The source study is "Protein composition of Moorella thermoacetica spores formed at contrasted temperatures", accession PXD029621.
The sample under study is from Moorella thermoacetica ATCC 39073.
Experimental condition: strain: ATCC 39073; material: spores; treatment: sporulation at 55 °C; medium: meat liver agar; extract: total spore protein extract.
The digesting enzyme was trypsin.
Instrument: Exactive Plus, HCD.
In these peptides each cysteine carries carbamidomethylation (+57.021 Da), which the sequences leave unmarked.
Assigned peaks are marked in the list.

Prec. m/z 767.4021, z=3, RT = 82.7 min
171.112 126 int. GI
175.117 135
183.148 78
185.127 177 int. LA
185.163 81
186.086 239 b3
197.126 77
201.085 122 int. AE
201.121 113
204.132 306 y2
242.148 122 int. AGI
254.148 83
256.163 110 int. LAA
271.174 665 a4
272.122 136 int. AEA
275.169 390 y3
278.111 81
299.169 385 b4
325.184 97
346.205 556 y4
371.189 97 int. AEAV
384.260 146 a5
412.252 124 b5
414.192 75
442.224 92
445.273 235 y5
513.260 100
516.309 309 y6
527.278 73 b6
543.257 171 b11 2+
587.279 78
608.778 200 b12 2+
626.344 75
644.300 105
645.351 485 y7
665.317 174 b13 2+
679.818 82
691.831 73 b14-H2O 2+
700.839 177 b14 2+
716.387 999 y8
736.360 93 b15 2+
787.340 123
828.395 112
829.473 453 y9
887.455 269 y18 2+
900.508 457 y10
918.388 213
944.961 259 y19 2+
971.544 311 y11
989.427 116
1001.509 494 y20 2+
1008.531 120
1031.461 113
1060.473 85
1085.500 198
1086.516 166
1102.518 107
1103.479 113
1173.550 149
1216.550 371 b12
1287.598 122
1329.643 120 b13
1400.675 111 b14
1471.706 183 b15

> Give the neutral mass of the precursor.
2299.184 Da, where the mass equals 3 times (m/z − 1.00728).

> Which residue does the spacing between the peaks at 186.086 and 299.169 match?
The spacing of 113.083 matches leucine or isoleucine (L/I), whose residue mass is 113.084.

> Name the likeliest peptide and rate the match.
GAGIIDGSREEMLAAIAEAVAAGK, 0.99

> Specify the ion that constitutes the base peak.
The peak at m/z 716.387 is assigned to y8, which represents the last 8 residues (AEAVAAGK), charge 1+.

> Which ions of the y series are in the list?
y2, y3, y4, y5, y6, y7, y8, y9, y10, y11, y18, y19 and y20.

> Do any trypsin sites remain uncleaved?
It contains 1, located after R9.

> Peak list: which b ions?
b3, b4, b5, b6, b11, b12, b13, b14 and b15.